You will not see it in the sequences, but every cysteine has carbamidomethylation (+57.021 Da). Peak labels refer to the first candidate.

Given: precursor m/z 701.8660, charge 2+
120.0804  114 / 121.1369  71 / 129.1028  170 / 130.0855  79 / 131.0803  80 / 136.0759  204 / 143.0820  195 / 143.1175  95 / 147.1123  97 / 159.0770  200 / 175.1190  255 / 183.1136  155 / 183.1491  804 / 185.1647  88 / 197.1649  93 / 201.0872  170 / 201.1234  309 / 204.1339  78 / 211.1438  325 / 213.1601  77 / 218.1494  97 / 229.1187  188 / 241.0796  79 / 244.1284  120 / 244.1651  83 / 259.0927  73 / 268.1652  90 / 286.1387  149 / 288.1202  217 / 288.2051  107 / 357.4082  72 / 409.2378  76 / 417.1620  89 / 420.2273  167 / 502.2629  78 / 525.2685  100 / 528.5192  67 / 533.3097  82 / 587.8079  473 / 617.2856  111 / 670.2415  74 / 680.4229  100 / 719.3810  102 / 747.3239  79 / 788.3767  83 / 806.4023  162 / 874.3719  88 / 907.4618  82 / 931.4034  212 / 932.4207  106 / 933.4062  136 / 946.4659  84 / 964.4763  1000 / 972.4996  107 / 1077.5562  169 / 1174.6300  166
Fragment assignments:
  129.1028 y1-H2O
  130.0855 y1-NH3
  147.1123 y1
  201.1234 a2
  229.1187 b2
  268.1652 PIG internal
  420.2273 y3
  533.3097 y4
  587.8079 y11++
  719.3810 y6
  806.4023 y7
  907.4618 y8
  946.4659 y9-H2O
  964.4763 y9
  1077.5562 y10
  1174.6300 y11
Assignment: EVPIGTSGELCIK, probability 0.99
Mods: only the fixed ones | Share of listed intensity explained: 38% | Bonds covered: 9 of 12 | Organism: Legionella pneumophila | Observed mass: 1401.717 Da | Stretches of unproven order: E1-V2, G8-E9, C11-I12

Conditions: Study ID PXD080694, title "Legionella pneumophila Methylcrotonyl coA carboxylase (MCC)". Species listed for the study: Legionella pneumophila subsp. pneumophila and Legionella pneumophila subsp. pneumophila str. Philadelphia 1. Experimental condition: strain: Philadelphia 1 (ATCC 33152); extract: StrepXT affinity purification, SDS-PAGE gel band. Digestion enzyme: trypsin. The spectra were recorded on Orbitrap Exploris 240.